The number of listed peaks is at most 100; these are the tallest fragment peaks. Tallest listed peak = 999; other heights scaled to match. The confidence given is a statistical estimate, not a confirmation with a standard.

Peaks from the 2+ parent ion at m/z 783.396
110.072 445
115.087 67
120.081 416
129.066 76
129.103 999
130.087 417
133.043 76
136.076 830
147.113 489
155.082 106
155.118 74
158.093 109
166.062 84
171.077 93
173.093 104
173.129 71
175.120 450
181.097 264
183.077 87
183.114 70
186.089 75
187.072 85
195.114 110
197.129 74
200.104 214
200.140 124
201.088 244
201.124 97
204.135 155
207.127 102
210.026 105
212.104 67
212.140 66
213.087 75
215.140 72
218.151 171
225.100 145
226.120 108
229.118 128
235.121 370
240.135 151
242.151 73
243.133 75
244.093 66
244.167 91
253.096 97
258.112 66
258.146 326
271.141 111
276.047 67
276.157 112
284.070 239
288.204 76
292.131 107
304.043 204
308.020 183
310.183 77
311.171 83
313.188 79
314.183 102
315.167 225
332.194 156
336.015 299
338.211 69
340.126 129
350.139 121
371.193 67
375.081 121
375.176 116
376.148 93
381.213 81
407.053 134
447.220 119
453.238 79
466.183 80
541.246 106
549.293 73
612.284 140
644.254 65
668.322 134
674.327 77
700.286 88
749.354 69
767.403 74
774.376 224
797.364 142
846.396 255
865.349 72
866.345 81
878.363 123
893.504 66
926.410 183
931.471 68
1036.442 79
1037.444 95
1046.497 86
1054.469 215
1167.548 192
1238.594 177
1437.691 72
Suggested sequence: KAQALQEEC[Carbamidomethyl]GYLR (almost certain)
Modifications: carbamidomethylation on C9; Formula: C66H108N20O22S; Calculated mass: 1564.7668 Da; Cleavages seen: 10 of 12; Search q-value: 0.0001; Measured neutral mass: 1564.777 Da; Residues the ladder does not order: C9-Y11
Interpreted peaks:
- Imm-Y, 136.076
- y1, 175.120
- y8, 1054.469
- y9, 1167.548
- y7, 926.410
- y10, 1238.594
- y6, 797.364
- y5, 668.322
- b2, 200.140
- int(AQA), 271.141
- y1-NH3, 158.093
- y8-NH3, 1037.444
- b3-NH3, 311.171
- y8-H2O, 1036.442
- int(QAL), 313.188
- y2, 288.204
- Imm-C(cam), 133.043
- y12, 1437.691
- b2-NH3, 183.114
- int(LQE), 371.193

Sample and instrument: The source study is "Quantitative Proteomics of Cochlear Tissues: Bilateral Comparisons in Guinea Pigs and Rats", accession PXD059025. Species in the dataset: Rattus norvegicus and Cavia porcellus. Proteins were cut into peptides with trypsin. Which instrument and fragmentation? Q Exactive and HCD.